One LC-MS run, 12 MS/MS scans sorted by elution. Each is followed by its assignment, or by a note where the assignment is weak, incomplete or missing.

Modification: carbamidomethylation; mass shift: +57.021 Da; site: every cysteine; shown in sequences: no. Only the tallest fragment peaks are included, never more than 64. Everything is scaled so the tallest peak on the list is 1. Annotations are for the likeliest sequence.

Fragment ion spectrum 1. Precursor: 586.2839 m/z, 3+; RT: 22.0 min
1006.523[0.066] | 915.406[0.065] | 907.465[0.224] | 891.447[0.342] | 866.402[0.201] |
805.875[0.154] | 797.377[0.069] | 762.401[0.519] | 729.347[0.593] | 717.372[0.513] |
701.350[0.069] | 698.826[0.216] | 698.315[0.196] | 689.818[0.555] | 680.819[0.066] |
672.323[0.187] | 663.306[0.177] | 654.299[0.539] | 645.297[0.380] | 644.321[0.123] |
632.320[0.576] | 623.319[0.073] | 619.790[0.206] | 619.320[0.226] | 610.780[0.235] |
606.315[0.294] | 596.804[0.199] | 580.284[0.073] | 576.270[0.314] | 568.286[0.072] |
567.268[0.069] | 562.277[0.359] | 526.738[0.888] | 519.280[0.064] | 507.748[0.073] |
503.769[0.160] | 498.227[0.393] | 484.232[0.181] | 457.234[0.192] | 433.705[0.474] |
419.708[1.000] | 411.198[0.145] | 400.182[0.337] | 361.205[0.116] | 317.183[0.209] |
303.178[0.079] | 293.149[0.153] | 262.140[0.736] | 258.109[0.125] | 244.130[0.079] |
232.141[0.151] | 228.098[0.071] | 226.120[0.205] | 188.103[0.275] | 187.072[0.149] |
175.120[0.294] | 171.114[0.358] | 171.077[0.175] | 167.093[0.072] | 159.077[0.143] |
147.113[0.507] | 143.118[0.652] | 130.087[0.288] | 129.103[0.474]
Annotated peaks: y1 +K = 147.11, y2 +D = 262.14, y3 +V = 361.21, y5 +SA = 519.28, y6 +S = 606.32, y8 +GV = 762.40, y9 +E = 891.45, b3 +RYH = 457.23, b4^2 +Q = 293.15, b5 +S = 672.32, b6 +G = 729.35, b7 +H = 866.40, b7^2 = 433.71, b8^2 +E = 498.23, b9^2 +G = 526.74, b10^2 +V = 576.27, b11^2 +S = 619.79, b12^2 +S = 663.31, b13^2 +A = 698.83, b15^2 +VD = 805.88, y1-H2O = 129.10, y1-NH3 = 130.09, y2-H2O = 244.13, b11-H2O^2 = 610.78, b13-H2O^2 = 689.82, a6 = 701.35, precursor-H2O^3 = 580.28, internal AV-CO = 143.12, internal SA = 159.08, internal AV = 171.11, internal EG = 187.07
Hits:
- RYHQSGHEGVSSAVDK, probability 99%

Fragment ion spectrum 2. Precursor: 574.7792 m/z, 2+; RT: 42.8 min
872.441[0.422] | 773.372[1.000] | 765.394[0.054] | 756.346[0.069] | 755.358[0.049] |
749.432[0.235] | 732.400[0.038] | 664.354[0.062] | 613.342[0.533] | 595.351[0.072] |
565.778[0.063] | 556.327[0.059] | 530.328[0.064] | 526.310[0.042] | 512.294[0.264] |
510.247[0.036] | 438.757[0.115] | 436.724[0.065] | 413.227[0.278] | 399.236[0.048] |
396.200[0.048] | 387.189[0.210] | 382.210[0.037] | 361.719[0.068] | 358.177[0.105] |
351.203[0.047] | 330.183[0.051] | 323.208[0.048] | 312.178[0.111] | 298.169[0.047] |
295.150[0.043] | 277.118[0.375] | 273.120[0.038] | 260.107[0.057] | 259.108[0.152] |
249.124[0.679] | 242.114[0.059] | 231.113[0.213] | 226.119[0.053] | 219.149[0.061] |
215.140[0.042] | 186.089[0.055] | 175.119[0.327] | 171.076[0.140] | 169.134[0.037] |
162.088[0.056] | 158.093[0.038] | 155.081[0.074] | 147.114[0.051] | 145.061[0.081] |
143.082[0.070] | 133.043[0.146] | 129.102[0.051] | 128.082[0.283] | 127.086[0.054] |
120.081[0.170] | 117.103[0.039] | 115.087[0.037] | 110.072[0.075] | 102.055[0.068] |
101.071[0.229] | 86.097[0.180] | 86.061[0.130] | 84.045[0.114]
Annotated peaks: y1 +R = 175.12, y2 +H = 312.18, y3 +T = 413.23, y4 +V = 512.29, y5 +T = 613.34, y6 +C = 773.37, y6^2 = 387.19, y7 +V = 872.44, y7^2 = 436.72, b2 +EF = 277.12, y1-NH3 = 158.09, y2-NH3 = 295.15, y3-NH3 = 396.20, y5-H2O^2 = 298.17, y6-H2O = 755.36, y6-NH3 = 756.35, b2-H2O = 259.11, b3-H2O = 358.18, a1 = 102.06, a2 = 249.12, precursor-H2O^2 = 565.78, internal VC = 260.11, immonium E-H2O = 84.05, immonium H = 110.07, immonium F = 120.08, immonium C(cam) = 133.04
Hits:
- EFVCTVTHR, probability 99%

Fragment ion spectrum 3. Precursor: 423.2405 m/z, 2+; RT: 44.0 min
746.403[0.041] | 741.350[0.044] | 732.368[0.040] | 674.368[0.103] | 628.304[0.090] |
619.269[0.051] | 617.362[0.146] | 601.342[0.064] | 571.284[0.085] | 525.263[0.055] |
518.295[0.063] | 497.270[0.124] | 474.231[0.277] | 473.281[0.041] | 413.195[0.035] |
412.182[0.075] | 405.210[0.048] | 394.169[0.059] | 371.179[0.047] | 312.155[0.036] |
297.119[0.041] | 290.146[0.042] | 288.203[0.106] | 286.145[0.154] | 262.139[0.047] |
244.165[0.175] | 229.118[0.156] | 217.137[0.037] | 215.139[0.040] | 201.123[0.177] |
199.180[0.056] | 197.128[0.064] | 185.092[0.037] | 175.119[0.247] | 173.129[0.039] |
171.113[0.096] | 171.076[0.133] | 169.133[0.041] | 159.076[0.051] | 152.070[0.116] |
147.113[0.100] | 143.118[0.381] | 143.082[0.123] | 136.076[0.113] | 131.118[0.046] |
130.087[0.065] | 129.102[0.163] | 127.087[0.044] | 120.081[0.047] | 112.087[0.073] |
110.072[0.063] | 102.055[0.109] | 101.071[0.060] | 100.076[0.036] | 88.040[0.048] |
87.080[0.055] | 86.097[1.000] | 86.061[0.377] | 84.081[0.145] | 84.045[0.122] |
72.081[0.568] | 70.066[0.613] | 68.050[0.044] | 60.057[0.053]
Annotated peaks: y1 +R = 175.12, y3 +TE = 405.21, y4 +L = 518.30, y5 +V = 617.36, y6 +E = 746.40, b2 +VE = 229.12, a2 = 201.12, immonium V = 72.08, immonium E-H2O = 84.05, immonium L/I = 86.10, immonium E = 102.06, immonium R-NH3 = 112.09
Hits:
- VEVLTER, probability 95%

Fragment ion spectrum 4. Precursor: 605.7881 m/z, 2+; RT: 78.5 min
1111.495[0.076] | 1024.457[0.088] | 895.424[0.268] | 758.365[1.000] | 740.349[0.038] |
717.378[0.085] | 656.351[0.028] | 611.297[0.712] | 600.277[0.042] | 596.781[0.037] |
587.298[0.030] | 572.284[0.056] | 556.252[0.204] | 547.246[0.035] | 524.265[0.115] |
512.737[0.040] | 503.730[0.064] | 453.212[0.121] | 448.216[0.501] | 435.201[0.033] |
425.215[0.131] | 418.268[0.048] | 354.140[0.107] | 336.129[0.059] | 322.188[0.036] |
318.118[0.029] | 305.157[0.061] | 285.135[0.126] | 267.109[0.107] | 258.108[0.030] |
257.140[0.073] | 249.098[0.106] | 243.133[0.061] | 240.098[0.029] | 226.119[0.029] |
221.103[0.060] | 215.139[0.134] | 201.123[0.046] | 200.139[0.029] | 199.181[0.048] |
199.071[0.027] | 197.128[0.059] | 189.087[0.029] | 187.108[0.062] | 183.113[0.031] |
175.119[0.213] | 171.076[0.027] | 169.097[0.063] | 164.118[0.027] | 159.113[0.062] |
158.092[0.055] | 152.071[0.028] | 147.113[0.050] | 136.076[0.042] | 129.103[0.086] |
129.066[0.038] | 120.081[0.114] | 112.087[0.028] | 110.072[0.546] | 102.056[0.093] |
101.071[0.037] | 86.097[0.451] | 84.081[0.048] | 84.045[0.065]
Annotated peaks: y1 +R = 175.12, y2 +F = 322.19, y4 +AM = 524.27, y5 +S = 611.30, y6 +F = 758.37, y7 +H = 895.42, y7^2 = 448.22, y8 +E = 1024.46, y8^2 = 512.74, y9 +S = 1111.50, y9^2 = 556.25, b2 +VS = 187.11, b4 +EH = 453.21, b5 +F = 600.28, y1-NH3 = 158.09, y2-NH3 = 305.16, y8-H2O^2 = 503.73, y9-H2O^2 = 547.25, b2-H2O = 169.10, b4-H2O = 435.20, a2 = 159.11, a4 = 425.22, a5 = 572.28, precursor-H2O^2 = 596.78, internal EH-H2O = 249.10, internal HF-CO = 257.14, internal EH = 267.11, internal HF = 285.14, internal SEH-H2O = 336.13, internal SEH = 354.14, immonium E-H2O = 84.05, immonium E = 102.06, immonium H = 110.07, immonium R-NH3 = 112.09, immonium F = 120.08
Hits:
- VSEHFSAMFR, probability 99%

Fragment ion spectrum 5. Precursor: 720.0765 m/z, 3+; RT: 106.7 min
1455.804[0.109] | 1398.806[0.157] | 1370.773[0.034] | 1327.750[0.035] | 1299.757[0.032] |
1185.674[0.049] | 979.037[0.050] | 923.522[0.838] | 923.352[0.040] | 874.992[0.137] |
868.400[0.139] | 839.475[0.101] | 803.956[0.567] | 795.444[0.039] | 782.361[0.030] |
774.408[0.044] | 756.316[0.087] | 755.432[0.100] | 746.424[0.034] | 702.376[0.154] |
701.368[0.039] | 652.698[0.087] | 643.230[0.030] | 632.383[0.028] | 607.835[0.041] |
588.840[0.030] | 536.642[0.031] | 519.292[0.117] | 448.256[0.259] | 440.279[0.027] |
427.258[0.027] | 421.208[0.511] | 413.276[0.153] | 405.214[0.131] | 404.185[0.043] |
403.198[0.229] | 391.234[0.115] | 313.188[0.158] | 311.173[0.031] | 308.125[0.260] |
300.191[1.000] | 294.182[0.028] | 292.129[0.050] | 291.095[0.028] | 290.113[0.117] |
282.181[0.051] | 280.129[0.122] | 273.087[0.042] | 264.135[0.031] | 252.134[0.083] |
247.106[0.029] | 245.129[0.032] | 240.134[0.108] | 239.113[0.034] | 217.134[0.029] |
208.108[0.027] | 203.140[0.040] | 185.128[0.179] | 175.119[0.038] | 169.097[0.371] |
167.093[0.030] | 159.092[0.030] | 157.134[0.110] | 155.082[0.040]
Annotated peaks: y2 +FK = 294.18, y3 +P = 391.23, y4 +G = 448.26, y5 +A = 519.29, y6 +L = 632.38, y12 = 1185.67, y15^2 +PAR = 755.43, y16^2 +P = 803.96, y17^2 +A = 839.48, y18^2 +A = 874.99, y19^2 +P = 923.52, b2 +IA = 185.13, b3 +Q = 313.19, b8 = 746.42, y16-NH3^2 = 795.44, y20-NH3^2 = 979.04, a2 = 157.13, internal PAA = 240.13
Hits:
- IAQPAAPPARPASALNLAGPFK, probability 99%

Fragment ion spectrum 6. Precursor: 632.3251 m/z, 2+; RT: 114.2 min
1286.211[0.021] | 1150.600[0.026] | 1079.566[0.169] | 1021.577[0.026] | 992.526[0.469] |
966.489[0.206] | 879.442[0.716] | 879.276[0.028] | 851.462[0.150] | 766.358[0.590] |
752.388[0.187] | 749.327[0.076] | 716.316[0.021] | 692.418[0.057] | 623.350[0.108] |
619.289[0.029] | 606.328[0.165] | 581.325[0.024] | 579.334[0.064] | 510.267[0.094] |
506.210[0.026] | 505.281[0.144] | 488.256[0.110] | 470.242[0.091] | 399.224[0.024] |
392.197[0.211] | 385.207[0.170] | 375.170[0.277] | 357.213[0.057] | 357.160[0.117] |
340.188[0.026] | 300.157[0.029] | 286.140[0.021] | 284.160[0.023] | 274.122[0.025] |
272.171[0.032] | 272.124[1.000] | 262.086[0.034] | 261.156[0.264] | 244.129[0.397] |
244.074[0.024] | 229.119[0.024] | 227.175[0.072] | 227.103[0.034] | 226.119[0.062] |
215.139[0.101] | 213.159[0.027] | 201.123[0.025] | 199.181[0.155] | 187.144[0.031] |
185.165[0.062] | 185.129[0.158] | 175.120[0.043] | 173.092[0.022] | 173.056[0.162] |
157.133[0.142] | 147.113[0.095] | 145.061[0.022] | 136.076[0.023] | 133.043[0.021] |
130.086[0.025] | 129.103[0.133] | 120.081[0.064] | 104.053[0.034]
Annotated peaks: y1 +K = 147.11, y2 +N = 261.16, y3 +M = 392.20, y4 +L = 505.28, y5 +T = 606.33, y6 +C = 766.36, y7 +L = 879.44, y8 +I = 992.53, b2 +DG = 173.06, b3 +V = 272.12, b4 +I = 385.21, y1-H2O = 129.10, y1-NH3 = 130.09, y3-NH3 = 375.17, y4-NH3 = 488.26, y6-NH3 = 749.33, a2 = 145.06, a3 = 244.13, a4 = 357.21, internal VI-CO = 185.17, internal TL-CO = 187.14, internal IL-CO = 199.18, internal VI = 213.16, internal TL = 215.14, internal IL = 227.18, internal CT-H2O = 244.07, internal CT = 262.09, internal LC = 274.12, internal CTLM = 506.21, immonium M = 104.05, immonium C(cam) = 133.04
Hits:
- DGVILCTLMNK, probability 99%

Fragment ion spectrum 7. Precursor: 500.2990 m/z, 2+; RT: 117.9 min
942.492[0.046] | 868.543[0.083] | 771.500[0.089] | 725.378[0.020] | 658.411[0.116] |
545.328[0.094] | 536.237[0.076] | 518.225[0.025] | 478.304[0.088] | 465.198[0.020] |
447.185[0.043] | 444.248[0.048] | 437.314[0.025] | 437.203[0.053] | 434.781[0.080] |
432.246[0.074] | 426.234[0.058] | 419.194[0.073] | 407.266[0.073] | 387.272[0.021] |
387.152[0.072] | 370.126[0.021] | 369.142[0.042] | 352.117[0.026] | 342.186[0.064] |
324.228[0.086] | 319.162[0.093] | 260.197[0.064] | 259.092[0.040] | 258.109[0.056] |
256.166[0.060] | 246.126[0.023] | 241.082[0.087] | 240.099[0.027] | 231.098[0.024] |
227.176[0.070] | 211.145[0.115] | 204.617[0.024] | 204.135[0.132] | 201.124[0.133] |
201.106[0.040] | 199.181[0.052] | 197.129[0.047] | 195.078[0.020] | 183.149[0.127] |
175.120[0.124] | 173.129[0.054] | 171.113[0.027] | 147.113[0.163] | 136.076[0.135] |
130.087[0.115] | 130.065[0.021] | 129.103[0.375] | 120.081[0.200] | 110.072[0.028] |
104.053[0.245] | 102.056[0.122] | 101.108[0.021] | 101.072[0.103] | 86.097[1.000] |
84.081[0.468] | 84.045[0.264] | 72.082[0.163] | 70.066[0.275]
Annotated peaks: y1 +K = 147.11, y2 +G = 204.14, y3 +D = 319.16, y4 +I = 432.25, y5 +L = 545.33, y6 +L = 658.41, y7 +L = 771.50, y8 +P = 868.54, y8^2 = 434.78, b3 +MPL = 342.19, y1-H2O = 129.10, y1-NH3 = 130.09, a2 = 201.11, internal PL-CO = 183.15, internal LL-CO = 199.18, internal PL = 211.15, internal LL = 227.18, internal PLL = 324.23, internal PLLL = 437.31, immonium P = 70.07, immonium K-NH3 = 84.08, immonium L/I = 86.10, immonium K = 101.11, immonium M = 104.05
Hits:
- MPLLLIDGK, probability 99%

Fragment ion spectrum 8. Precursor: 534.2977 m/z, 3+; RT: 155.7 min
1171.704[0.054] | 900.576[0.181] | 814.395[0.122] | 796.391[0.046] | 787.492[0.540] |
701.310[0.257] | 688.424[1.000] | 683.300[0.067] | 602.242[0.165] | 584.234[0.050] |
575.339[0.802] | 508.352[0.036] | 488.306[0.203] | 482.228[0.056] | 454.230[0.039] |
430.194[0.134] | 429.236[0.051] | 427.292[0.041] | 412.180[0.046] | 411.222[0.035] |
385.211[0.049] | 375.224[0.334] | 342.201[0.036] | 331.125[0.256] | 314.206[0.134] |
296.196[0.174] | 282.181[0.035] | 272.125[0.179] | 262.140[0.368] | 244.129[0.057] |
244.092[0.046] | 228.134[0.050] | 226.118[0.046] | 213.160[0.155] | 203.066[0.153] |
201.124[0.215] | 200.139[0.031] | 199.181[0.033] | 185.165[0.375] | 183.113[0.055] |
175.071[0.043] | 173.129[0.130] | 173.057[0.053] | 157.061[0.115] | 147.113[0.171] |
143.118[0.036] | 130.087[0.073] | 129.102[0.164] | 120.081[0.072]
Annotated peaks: y1 +K = 147.11, y2 +D = 262.14, y3 +I = 375.22, y4 +L = 488.31, b2 +TV = 201.12, b5 +GGD = 430.19, y1-H2O = 129.10, y1-NH3 = 130.09, y2-H2O = 244.13, b2-H2O = 183.11, b5-H2O = 412.18, a2 = 173.13, internal LVE = 342.20, internal GDLV = 385.21
Hits:
- TVGGDLVEKVDLIDK, probability 90%

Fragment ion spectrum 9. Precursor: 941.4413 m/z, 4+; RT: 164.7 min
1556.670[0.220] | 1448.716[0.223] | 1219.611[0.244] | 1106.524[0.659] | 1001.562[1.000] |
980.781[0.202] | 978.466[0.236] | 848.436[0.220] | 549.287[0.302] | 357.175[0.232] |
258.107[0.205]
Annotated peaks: y5 = 549.29, y8 +GEL = 848.44, y10 +EE = 1106.52, y11 +L = 1219.61, y13 +TQ = 1448.72, b13 = 1556.67, internal EQ = 258.11
Hits:
- VAYTEADYYHTELWMEQALTQLEEGELSTVDK, probability 60%

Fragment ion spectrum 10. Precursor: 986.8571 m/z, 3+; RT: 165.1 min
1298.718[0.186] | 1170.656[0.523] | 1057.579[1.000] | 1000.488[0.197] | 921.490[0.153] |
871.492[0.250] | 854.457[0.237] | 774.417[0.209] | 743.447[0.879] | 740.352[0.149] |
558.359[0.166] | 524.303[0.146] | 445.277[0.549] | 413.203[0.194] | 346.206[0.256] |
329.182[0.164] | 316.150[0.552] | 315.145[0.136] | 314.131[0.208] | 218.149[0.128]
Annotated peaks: y2 +AK = 218.15, y3 +Q = 346.21, y4 +V = 445.28, y5 +I = 558.36, y7 +GQ = 743.45, y8 +Q = 871.49, y9 +W = 1057.58, y10 +L = 1170.66, y11 +Q = 1298.72, b3 +TVD = 316.15, y3-NH3 = 329.18, y8-NH3 = 854.46, b5-H2O = 524.30, internal PSE = 314.13, internal WQ = 315.15, internal PSEV = 413.20
Hits:
- TVDLLCSIFPSEVAQQLWQGQIVQAK, probability 90%

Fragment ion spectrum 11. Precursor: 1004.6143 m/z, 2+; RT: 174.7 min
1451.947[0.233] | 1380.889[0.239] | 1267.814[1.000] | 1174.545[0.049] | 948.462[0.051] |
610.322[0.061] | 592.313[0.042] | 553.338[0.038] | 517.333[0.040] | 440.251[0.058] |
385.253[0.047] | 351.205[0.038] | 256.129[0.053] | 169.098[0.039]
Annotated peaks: y3 +PLR = 385.25, y11 = 1267.81, y12 +L = 1380.89, y13 +A = 1451.95, b7-H2O = 610.32, internal PA = 169.10, internal PAS = 256.13, internal PASLA = 440.25, internal PASLAL = 553.34
Hits:
- STPASLALPFVLILTVPLR, probability 60%

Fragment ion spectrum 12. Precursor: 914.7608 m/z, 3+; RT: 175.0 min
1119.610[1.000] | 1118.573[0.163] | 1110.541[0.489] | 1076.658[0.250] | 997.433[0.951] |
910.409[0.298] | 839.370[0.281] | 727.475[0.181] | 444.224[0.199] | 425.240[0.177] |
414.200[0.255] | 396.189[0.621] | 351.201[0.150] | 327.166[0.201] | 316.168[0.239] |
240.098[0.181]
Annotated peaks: y3 +GFK = 351.20, y7 = 839.37, y8 +A = 910.41, y9 +S = 997.43, y10 +L = 1110.54, b3 +MAI = 316.17
Hits:
- MAILQYVTESMAYMLSANMDQGFK, probability 90%

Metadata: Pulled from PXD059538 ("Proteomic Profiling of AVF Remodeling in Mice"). Sample species: Mus musculus. Sample details: material: inferior vena cava tissue; time: postoperative day 7. Proteolysis: trypsin. The instrument was Q Exactive HF.